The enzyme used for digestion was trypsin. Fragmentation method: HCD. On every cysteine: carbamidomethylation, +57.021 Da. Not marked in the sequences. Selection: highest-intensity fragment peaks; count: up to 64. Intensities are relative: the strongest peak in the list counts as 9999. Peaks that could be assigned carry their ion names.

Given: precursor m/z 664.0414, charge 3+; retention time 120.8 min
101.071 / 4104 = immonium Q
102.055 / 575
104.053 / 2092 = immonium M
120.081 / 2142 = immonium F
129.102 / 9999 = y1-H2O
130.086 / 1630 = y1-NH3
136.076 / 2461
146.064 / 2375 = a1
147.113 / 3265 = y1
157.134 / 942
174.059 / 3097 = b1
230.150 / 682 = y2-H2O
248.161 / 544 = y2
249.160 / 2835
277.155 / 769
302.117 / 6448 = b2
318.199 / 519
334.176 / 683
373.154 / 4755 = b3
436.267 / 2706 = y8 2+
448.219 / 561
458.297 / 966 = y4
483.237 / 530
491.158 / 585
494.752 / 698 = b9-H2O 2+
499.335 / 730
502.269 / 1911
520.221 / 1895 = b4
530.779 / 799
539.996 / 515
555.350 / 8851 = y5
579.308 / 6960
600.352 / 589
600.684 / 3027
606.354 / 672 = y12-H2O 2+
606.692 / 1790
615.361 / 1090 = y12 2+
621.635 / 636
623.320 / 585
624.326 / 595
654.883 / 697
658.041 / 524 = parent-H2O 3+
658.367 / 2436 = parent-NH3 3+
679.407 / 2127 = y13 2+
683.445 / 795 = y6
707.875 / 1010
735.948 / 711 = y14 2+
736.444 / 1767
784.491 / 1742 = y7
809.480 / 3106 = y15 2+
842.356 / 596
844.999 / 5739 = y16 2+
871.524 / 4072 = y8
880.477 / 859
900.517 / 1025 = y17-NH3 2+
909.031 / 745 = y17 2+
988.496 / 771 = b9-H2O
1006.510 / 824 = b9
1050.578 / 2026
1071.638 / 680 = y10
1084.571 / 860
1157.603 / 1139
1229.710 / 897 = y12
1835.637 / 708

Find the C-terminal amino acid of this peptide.
Lysine (K).

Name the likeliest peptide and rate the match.
1. [+42.0106]-MQAFLKGTSISTKPPLTK (confident, 99%)

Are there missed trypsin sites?
n = 1; after K6.

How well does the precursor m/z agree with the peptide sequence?
That is an error of +2.8 ppm, since the calculated m/z is 664.0396.

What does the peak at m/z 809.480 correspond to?
At m/z 809.480 the ion is y15 2+, which denotes the last 15 residues (FLKGTSISTKPPLTK), charge 2+.

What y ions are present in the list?
y1, y2, y4, y5, y6, y7, y8, y10, y12, y13, y14, y15, y16 and y17.